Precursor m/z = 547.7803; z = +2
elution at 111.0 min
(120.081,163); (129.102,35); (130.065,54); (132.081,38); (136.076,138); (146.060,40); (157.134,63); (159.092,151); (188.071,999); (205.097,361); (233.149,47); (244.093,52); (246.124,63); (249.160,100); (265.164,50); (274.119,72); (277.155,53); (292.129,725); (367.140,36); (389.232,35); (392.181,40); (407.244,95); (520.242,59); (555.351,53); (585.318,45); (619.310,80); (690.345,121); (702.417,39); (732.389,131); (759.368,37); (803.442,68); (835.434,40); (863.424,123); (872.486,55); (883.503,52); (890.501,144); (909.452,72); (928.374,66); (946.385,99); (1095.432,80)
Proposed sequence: YLDQVALSW
Confidence: 99%
Other possibilities: none
Molecular formula: C52H75N11O15; Matched intensity: 41%; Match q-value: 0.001; From protein: Collagen alpha-2(VI) chain (COL6A2, P12110); Residues: 86-94; Organism: Homo sapiens; Stretches of unproven order: Y1-L2
Identified fragments: 136.076 imm Y | 159.092 imm W | 205.097 y1 | 244.093 DQ internal | 249.160 a2 | 274.119 y2-H2O | 277.155 b2 | 292.129 y2 | 392.181 b3 | 520.242 b4 | 619.310 b5 | 690.345 b6

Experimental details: Sampled organism(s): Homo sapiens. The experiment did not involve protease digestion of the sample. Acquired on Orbitrap Ascend.